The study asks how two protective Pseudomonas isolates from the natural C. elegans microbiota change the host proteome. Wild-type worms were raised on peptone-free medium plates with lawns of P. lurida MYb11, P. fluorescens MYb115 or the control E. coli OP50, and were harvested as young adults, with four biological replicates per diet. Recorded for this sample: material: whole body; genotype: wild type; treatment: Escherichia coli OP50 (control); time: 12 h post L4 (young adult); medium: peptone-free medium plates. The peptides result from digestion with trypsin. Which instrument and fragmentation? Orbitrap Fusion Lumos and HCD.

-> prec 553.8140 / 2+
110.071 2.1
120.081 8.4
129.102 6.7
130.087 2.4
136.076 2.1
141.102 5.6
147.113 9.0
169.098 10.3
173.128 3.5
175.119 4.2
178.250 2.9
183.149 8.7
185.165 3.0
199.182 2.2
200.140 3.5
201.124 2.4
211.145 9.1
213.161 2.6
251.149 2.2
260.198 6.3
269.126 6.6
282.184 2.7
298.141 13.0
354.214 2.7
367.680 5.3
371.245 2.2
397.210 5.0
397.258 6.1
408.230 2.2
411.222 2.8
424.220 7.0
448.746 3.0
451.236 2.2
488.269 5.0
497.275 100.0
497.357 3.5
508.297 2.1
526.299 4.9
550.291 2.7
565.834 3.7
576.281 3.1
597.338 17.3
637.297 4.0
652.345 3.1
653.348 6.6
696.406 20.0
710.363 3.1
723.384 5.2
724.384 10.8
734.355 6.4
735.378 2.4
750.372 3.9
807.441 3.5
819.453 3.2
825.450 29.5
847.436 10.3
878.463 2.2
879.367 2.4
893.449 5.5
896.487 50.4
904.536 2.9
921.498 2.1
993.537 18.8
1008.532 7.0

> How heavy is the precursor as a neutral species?
Neutral mass: 1105.613 Da; formula: (m/z − 1.00728) × 2.

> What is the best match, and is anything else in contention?
* IPAEVAEHLK (99%)

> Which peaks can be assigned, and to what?
imm(H) = 110.071, y1-H2O = 129.102, y1-NH3 = 130.087, int PA-CO = 141.102, y1 = 147.113, int PA = 169.098, a2 = 183.149, b2 = 211.145, int HL = 251.149, y2 = 260.198, b3 = 282.184, int PAE = 298.141, int PAEV = 397.210, y3 = 397.258, b4 = 411.222, b8^2 = 424.220, y8^2 = 448.746, y9-H2O^2 = 488.269, y9^2 = 497.275, y4 = 526.299, y5 = 597.338, y6 = 696.406, y7-H2O = 807.441, y7 = 825.450, b8 = 847.436, y8 = 896.487, y9 = 993.537

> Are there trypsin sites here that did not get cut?
Zero missed sites.